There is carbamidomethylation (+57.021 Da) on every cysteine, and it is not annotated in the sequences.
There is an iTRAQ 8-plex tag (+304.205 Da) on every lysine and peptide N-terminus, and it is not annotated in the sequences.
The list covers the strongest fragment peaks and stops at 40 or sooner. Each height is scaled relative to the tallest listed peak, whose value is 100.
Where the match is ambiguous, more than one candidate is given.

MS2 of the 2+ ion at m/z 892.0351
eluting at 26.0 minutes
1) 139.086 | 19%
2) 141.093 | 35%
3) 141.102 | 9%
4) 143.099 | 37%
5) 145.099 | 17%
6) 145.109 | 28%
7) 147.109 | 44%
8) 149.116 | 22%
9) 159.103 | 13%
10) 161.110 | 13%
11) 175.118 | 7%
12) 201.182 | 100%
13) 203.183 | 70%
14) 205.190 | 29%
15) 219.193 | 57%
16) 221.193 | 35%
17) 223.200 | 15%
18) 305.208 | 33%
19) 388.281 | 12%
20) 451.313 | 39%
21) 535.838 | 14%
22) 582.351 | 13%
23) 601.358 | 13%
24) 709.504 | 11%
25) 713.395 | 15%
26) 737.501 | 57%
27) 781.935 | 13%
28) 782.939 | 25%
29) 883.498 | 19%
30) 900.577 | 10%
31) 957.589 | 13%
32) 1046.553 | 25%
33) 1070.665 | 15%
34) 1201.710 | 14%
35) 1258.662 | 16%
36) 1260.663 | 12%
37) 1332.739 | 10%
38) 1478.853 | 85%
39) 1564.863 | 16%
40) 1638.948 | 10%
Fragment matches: tag ion (305.208), y1 (451.313), b4 2+ (535.838), y2 (582.351), b5 2+ (601.358), a1 (709.504), y3 (713.395), b1 (737.501), y5 (883.498), b2 (900.577), b3 (957.589), y6 (1046.553), b4 (1070.665), b5 (1201.710), b6 (1332.739)
Match: KYGIMMK [confident, 99%]
Formula: C60[13C]21H139N18[15N]3O18S2
Share of listed intensity explained: 29%
Backbone bonds with an ion: 6 of 6

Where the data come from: The biological source of the sample is Prorocentrum donghaiense. Recorded for this sample: material: cells; medium: K medium in filtered seawater (30 psu); itraq mix: 19, 22, 25 and 28 °C, two biological replicates each. Proteolysis was carried out with trypsin. Acquisition: HCD on Q Exactive.